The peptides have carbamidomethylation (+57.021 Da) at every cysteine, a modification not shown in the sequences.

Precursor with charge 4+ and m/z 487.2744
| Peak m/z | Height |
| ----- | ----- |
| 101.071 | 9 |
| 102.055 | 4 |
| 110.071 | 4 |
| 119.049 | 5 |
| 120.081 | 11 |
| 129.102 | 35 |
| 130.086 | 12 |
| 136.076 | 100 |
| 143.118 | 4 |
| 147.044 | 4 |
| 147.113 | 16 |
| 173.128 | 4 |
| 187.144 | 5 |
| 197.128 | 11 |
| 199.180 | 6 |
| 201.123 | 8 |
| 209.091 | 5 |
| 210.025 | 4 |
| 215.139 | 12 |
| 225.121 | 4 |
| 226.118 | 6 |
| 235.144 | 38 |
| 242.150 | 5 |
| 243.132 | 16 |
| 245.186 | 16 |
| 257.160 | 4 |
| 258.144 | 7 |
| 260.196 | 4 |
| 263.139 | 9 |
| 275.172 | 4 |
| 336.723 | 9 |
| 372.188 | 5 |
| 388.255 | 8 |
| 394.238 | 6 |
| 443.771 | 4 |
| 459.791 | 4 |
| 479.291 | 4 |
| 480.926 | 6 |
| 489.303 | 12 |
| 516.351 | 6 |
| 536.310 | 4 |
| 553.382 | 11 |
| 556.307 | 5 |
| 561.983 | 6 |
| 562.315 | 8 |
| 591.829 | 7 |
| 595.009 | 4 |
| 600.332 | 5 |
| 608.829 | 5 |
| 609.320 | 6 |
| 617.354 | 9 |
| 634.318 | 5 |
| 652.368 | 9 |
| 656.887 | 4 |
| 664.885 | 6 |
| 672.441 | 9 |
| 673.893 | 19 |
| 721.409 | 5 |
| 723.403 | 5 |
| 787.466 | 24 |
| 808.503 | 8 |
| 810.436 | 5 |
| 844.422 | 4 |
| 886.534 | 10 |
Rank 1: YVNKEIQNAVN[+0.9840]GVKQIK (high)
Mods: deamidation on N11 | Elemental formula: C86H144N24O27 | Calculated monoisotopic mass: 1945.0633 Da | Precursor mass error: +2.7 ppm | Intensity explained: 66% | Taxon: Homo sapiens | Measured neutral mass: 1945.068 Da | Order not fixed by the main ion series: N3-K4, G12-V13
Marked peaks: Imm-Y 136.076 | a2 235.144 | y1-H2O 129.102 | y7 787.466 | y1 147.113 | int(EI) 243.132 | y1-NH3 130.086 | int(EI-CO) 215.139 | y8 886.534 | y6++ 336.723 | b2 263.139 | y6 672.441 | Imm-Q 101.071 | y3 388.255 | y15+++ 13C 562.315 | y11-NH3++ 591.829 | int(KE) 258.144 | y15+++ 561.983 | y7++ 394.238 | y4 516.351 | int(IQ) 242.150 | y13++ 721.409 | y11++ 600.332 | int(NKE) 372.188 | b5 634.318 | int(KQ) 257.160 | y10++ 536.310 | Imm-E 102.055 | int(EI-H2O) 225.121 | y12++ 656.887 | y9++ 479.291 | y2 260.196 | y8++ 443.771 | y16+++ 595.009

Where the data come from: Organism: Homo sapiens. Experimental condition: material: brain; extract: sarkosyl-insoluble fraction; method: label-free LC-MS/MS, Q Exactive Plus. Peptides were produced with trypsin as the protease. Fragmentation type: HCD.